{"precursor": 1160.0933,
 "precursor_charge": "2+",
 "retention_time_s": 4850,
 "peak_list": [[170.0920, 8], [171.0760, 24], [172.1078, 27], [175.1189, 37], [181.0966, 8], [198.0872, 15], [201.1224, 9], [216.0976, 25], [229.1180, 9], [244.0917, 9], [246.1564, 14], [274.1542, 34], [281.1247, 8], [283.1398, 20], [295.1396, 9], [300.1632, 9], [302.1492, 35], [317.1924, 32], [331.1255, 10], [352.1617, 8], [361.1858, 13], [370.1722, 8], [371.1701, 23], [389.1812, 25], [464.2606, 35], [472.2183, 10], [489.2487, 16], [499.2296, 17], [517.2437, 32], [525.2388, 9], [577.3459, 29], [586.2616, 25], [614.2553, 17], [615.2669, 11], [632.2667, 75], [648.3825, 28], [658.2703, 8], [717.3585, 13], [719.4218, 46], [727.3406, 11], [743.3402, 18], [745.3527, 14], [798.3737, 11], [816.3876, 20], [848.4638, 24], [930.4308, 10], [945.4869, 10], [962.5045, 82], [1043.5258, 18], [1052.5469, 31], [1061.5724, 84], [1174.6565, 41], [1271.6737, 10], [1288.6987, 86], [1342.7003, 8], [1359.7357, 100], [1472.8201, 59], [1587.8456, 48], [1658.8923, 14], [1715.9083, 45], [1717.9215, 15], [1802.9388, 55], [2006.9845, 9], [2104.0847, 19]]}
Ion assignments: y1+ +R = 175.1189 | y2+ +A = 246.1564 | y3+ +A = 317.1924 | y4+ +F = 464.2606 | y5+ +L = 577.3459 | y6+ +A = 648.3825 | y7+ +A = 719.4218 | y8+ +E = 848.4638 | y9+ +N = 962.5045 | y10+ +V = 1061.5724 | y11+ +L = 1174.6565 | y12+ +N = 1288.6987 | y13+ +A = 1359.7357 | y14+ +L = 1472.8201 | y15+ +D = 1587.8456 | y16+ +A = 1658.8923 | y17+ +G = 1715.9083 | y18+ +S = 1802.9388 | y21+ +PGF = 2104.0847 | y21++ = 1052.5469 | b2+ +(cam)-GT = 216.0976 | b4+ +PG = 370.1722 | b5+ +F = 517.2437 | y3-NH3+ = 300.1632 | y9-NH3+ = 945.4869 | y12-NH3+ = 1271.6737 | y13-NH3+ = 1342.7003 | b2-H2O+ = 198.0872 | b3-H2O+ = 295.1396 | b4-H2O+ = 352.1617 | b5-H2O+ = 499.2296 | b6-H2O+ = 586.2616 | a5+ = 489.2487 | int. DL-CO = 201.1224 | int. DL = 229.1180 | int. NE = 244.0917 | int. PGF = 302.1492 | int. SGAD = 331.1255 | int. PGFS = 389.1812
Candidates:
  (cam)-GTPGFSGADLANLVNEAALFAAR | 0.60
Measured neutral mass: 2318.172 Da

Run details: The sample originates from Escherichia coli. Digestion protease: trypsin. How were the spectra acquired? On Q Exactive, using HCD.